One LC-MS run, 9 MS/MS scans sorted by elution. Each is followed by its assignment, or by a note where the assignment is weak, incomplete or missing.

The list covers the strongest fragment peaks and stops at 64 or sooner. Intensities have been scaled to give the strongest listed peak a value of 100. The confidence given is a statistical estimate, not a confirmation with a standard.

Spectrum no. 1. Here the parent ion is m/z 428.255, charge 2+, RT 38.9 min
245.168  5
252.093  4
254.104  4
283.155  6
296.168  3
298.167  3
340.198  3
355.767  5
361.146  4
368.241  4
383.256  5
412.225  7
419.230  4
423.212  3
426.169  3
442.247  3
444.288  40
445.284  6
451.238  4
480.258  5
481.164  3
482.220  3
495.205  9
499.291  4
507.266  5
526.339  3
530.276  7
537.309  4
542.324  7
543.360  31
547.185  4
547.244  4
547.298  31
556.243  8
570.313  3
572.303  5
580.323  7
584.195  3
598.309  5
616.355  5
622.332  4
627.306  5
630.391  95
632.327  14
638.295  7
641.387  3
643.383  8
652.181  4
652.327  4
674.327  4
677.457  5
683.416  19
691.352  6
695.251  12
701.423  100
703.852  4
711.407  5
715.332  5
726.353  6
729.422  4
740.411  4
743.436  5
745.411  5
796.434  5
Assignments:
412.225: b(5)
444.288: y(4)
526.339: y(5)-NH3
543.360: y(5)
630.391: y(6)
683.416: y(7)-H2O
701.423: y(7)
Leading candidate: GPASVIGVR
Match probability: 0.95

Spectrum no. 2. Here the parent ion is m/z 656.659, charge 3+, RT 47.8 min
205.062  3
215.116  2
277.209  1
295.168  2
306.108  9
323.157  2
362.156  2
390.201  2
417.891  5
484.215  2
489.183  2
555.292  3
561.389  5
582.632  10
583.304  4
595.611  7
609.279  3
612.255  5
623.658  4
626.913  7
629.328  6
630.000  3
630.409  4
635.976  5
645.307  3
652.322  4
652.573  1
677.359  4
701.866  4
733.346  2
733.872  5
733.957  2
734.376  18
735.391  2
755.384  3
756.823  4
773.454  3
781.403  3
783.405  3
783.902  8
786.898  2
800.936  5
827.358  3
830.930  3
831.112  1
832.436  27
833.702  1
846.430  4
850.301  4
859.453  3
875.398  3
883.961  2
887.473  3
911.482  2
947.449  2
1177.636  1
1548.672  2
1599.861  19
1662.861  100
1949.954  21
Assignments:
205.062: b(2)
306.108: b(3)
484.215: b(5)-H2O
733.872: y(13) 2+
755.384: b(7)
783.405: y(14) 2+
1662.861: y(15)
Leading candidate: M[Oxidation]GTPVPRPPQDM[Oxidation]GQIGVR
Match probability: 0.35

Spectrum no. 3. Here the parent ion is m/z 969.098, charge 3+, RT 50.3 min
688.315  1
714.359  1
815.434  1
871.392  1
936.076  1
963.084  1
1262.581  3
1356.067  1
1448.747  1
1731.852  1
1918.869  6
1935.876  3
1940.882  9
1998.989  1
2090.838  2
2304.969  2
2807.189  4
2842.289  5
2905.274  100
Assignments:
815.434: b(8)
936.076: y(27) 3+
963.084: prec-H2O 3+
2090.838: y(20)
2304.969: y(22)
2905.274: prec
Leading candidate: VPFDAATLHTSTAM[Oxidation]AAQHGM[Oxidation]DDDGTGQK
Match probability: 0.30

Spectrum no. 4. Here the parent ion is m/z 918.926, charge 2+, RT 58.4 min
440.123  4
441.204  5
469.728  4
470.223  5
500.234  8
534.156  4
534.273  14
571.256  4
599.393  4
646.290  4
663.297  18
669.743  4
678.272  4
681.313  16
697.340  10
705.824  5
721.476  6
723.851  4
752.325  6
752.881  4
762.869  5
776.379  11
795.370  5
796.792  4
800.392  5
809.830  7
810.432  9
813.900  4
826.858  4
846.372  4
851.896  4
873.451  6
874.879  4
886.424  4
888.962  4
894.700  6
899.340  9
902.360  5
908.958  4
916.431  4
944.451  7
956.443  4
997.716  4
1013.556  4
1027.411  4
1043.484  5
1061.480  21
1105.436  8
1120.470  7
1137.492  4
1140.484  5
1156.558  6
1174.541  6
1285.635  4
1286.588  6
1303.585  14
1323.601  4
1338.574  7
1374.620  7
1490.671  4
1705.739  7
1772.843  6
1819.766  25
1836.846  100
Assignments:
534.273: b(8)-H2O 2+
697.340: b(5)
752.325: y(7)
810.432: b(6)
899.340: y(8)
1027.411: y(9)
1140.484: y(10)
1156.558: b(9)
1303.585: y(11)
1705.739: y(14)-H2O
Leading candidate: LYKEYLQM[Oxidation]AQN[Deamidated]GSFQ
Match probability: 0.80
Alternative assignments: LYKEYLQM[Oxidation]AQNGSFQ[Deamidated] (confidence 0.05)
The peaks do not settle the modification site.

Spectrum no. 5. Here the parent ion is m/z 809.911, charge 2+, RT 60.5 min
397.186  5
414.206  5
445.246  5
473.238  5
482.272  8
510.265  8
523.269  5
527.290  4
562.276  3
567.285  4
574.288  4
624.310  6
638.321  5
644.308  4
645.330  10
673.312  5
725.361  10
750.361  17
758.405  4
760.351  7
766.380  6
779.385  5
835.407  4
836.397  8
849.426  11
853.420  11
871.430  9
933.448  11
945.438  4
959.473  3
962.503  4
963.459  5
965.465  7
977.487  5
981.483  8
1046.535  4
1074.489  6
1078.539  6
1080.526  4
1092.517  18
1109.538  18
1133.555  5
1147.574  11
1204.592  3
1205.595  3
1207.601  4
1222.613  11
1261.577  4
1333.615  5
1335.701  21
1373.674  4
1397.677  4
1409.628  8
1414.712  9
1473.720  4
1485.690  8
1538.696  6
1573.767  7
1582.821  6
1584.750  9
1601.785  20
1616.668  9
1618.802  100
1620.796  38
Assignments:
397.186: b(3)
482.272: a(4)
510.265: b(4)
523.269: y(5)
624.310: y(6)
638.321: b(5)
725.361: y(7)
766.380: b(6)
835.407: y(8)-H2O
836.397: y(8)-NH3
853.420: y(8)
963.459: y(9)-H2O
977.487: b(8)-H2O
981.483: y(9)
1078.539: b(9)-H2O
1092.517: y(10)-NH3
1109.538: y(10)
1204.592: y(11)-H2O
1205.595: y(11)-NH3
1222.613: y(11)
1335.701: y(12)
1414.712: y(13)-H2O
1618.802: prec
Leading candidate: WN[Ammonia-loss]LLQQQTTTTSSK
Match probability: 0.75

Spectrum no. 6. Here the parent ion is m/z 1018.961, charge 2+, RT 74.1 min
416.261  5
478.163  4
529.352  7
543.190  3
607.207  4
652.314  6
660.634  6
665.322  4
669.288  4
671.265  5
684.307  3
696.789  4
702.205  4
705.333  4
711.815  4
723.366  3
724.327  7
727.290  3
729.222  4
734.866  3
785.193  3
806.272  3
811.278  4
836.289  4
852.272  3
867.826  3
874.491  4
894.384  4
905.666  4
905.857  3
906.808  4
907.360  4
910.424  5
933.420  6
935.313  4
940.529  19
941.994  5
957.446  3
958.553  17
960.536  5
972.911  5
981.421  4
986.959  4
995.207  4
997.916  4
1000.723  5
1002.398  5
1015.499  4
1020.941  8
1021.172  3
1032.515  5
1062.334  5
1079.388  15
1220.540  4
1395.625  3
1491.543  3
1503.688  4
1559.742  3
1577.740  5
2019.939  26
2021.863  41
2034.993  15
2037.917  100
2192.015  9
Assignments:
416.261: y(4)
478.163: b(4)
529.352: y(5)
607.207: b(5)
958.553: y(8)
1079.388: b(9)
Leading candidate: M[Oxidation]NSEEEDEVW[Oxidation]QVIIGAR
Match probability: 0.40

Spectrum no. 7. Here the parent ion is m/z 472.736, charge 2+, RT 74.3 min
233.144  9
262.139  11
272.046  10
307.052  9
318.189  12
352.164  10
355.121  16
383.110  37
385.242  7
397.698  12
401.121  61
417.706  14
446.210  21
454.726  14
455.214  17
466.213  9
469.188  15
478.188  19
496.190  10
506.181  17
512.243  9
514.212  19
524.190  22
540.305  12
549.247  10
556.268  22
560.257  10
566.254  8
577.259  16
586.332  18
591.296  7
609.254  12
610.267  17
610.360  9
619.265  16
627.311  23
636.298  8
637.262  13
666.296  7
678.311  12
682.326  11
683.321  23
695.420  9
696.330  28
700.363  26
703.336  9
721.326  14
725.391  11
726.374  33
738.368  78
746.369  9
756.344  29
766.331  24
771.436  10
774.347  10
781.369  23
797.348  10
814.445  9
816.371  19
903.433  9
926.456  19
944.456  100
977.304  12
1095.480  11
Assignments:
262.139: y(2)
383.110: y(3)-H2O
401.121: y(3)
496.190: y(4)-H2O
514.212: y(4)
610.267: y(5)-NH3
683.321: b(6)
756.344: y(6)-H2O
774.347: y(6)
944.456: prec
Leading candidate: GLFIIDDK, carrying an aluminium ion in place of three protons (+23.958 Da) at an undetermined site
Match probability: 0.90

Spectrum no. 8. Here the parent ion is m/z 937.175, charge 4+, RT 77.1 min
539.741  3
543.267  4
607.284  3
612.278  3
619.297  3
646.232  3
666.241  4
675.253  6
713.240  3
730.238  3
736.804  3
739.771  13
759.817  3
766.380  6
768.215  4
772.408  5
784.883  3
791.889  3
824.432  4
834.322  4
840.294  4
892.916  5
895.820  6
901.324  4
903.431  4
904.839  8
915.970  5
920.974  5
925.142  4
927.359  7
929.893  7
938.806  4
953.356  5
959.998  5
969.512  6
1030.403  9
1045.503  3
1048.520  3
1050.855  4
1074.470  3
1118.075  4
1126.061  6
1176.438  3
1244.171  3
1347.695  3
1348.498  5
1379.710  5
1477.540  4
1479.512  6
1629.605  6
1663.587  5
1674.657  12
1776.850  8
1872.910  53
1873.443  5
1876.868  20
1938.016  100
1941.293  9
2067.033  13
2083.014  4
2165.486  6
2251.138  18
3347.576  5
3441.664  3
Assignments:
766.380: y(12) 2+
772.408: y(6)
895.820: b(14)-H2O 2+
904.839: b(14) 2+
920.974: y(15) 2+
953.356: b(15) 2+
969.512: y(16) 2+
1118.075: y(18)-H2O 2+
1938.016: y(16)
2067.033: y(17)
Leading candidate: KPEDWDEEM[Dioxidation]DGEWEPPVIQNPEYKGEWKPR
Match probability: 0.10
Alternative assignments: KPEDW[Dioxidation]DEEMDGEWEPPVIQNPEYKGEWKPR (confidence 0.10); KPEDWDEEMDGEW[Dioxidation]EPPVIQNPEYKGEWKPR (confidence 0.10)
The peaks do not settle the modification site.

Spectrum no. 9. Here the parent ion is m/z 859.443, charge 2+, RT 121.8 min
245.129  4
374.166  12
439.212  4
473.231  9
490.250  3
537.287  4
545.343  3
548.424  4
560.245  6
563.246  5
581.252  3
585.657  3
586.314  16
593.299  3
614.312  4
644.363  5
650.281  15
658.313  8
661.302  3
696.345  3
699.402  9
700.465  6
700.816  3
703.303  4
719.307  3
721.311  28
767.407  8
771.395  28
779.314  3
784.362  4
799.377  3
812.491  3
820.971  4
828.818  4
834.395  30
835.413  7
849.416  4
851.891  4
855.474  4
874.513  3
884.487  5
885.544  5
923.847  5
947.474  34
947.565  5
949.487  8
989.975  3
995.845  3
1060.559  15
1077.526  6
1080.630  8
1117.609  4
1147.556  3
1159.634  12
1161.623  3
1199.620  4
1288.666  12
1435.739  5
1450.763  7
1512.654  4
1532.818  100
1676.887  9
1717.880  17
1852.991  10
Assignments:
245.129: internal PF
374.166: internal PFE
563.246: y(5)-H2O
581.252: y(5)
650.281: y(6)
658.313: b(6)
699.402: internal PFEVLI
703.303: y(7)-H2O
721.311: y(7)
771.395: b(7)
834.395: y(8)
884.487: b(8)
947.474: y(9)
1060.559: y(10)
1159.634: y(11)
1288.666: y(12)
1435.739: y(13)
1532.818: y(14)
1717.880: prec
Leading candidate: GQPFEVLIIAS[Dehydrated]DDGFK
Match probability: 0.30
Alternative assignments: GQPFEVLIIASD[Dehydrated]DGFK (confidence 0.30); GQPFEVLIIASDD[Dehydrated]GFK (confidence 0.30)
The peaks do not settle the modification site.

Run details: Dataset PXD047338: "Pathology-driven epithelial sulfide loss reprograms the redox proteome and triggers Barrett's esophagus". Organism of origin: Homo sapiens. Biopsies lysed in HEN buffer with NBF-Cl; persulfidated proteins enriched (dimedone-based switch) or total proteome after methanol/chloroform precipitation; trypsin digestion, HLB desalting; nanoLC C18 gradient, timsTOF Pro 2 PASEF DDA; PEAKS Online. Protein cleavage by trypsin. Spectra were acquired on timsTOF Pro 2.